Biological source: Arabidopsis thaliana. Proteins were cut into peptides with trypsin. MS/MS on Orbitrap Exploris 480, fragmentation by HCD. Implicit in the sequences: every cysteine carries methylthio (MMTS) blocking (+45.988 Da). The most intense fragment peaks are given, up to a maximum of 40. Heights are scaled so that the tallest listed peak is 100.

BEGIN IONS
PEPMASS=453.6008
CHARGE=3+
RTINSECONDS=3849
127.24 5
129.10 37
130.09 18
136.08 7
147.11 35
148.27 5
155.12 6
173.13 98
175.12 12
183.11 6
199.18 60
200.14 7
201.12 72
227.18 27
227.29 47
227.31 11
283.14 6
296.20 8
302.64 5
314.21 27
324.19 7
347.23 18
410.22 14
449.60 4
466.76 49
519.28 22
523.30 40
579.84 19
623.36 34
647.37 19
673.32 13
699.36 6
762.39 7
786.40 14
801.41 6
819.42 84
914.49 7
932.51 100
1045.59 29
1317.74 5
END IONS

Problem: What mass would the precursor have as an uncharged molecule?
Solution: Result 1357.781 Da; calc: (m/z − 1.00728) × 3.

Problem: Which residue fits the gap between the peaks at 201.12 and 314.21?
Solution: Between the peaks lies a gap of 113.09, matching leucine or isoleucine (L/I), for which the residue mass is 113.08.

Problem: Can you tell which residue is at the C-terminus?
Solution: Residue: lysine (K).

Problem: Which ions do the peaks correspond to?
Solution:
y1-18	129.10
y1-17	130.09
y1	147.11
a2	173.13
b2-18	183.11
int II-28	199.18
b2	201.12
int II	227.18
b3-18	296.20
b3	314.21
y6(2+)	324.19
y3	347.23
y8(2+)	410.22
y9(2+)	466.76
y5	519.28
y10(2+)	523.30
y11(2+)	579.84
y12(2+)	623.36
y6	647.37
y8-18	801.41
y8	819.42
y9-18	914.49
y9	932.51
y10	1045.59

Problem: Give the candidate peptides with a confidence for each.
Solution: LSIILGDKGDSLK (99%)

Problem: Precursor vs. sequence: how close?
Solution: Expected m/z 453.6012; deviation -0.8 ppm.